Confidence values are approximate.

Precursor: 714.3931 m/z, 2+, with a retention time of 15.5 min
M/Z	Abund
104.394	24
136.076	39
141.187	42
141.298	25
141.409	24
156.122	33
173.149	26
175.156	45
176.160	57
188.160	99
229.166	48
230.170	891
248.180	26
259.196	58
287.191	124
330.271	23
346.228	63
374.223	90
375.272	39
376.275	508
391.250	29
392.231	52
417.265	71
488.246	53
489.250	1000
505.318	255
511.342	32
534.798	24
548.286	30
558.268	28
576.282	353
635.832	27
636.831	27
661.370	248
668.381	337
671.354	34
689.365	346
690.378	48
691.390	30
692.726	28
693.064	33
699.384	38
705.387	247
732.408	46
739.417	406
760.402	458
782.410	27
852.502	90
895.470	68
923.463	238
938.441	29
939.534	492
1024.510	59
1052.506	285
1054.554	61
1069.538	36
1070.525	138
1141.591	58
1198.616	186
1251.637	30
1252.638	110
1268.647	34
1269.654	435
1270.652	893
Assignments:
b3	489.250
intact tag	230.170
y1	376.275
y6	939.534
b6	760.402
y4	739.417
b4	576.282
b5	689.365
y3	668.381
b8	1052.506
y2	505.318
a5	661.370
prec-H2O^2	705.387
b7	923.463
b1	287.191
b2	374.223
y5	852.502
a7	895.470
a2	346.228
y7	1054.554
a8	1024.510
a1	259.196
y8	1141.591
a6	732.408
immonium Y	136.076
b5-H2O	671.354
a4	548.286
b4-H2O	558.268
Shortlist:
1) [TMT6plex]-GSDSIAYEK[TMT6plex]	confident
PTMs: a TMT 6/10/11-plex tag on the N-terminus and a TMT 6/10/11-plex tag on K9
Observed mass: 1426.772 Da

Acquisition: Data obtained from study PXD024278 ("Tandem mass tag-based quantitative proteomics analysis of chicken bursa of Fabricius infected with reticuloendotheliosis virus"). The sample analysed here came from Gallus gallus. Experimental condition: strain: specific-pathogen-free chicken; material: bursa of Fabricius; fraction: 5. Protease for the digest: trypsin. How were the spectra acquired? On Q Exactive Plus, using HCD.